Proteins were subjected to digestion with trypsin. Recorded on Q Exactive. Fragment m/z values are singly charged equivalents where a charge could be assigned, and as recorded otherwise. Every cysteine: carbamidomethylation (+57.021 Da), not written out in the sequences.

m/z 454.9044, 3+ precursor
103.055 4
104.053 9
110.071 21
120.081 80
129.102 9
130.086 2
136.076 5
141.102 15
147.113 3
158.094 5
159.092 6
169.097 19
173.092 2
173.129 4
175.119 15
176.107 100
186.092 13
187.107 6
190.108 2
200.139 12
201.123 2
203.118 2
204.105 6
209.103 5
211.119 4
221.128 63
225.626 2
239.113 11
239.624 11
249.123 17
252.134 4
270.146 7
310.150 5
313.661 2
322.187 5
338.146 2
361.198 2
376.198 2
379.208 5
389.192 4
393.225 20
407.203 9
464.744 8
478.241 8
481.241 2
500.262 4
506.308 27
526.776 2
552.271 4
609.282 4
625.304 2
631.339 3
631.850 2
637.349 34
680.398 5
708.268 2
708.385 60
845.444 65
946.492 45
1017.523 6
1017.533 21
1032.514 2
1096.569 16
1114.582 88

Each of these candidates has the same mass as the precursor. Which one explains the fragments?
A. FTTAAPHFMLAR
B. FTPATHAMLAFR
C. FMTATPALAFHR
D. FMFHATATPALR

B = FTPATHAMLAFR. Compare the matched b and y ions: 4 for A, 11 for B, 2 for C and 1 for D.

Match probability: 0.99
Matched peaks: 104.053 is immonium M; 110.071 is immonium H; 120.081 is immonium F; 141.102 is internal PA-28; 158.094 is y1-17; 169.097 is internal PA; 173.092 is internal AT; 175.119 is y1; 209.103 is internal HA; 211.119 is internal TH-28; 221.128 is a2; 239.113 is internal TH; 249.123 is b2; 252.134 is internal TPA-18; 270.146 is internal TPA; 310.150 is internal ATH; 322.187 is y2; 376.198 is y3-17; 393.225 is y3; 407.203 is internal PATH; 464.744 is y8-18^2; 478.241 is internal PATHA; 500.262 is y9-18^2; 506.308 is y4; 609.282 is internal PATHAM; 637.349 is y5; 708.385 is y6; 845.444 is y7; 946.492 is y8; 1017.533 is y9; 1096.569 is y10-18; 1114.582 is y10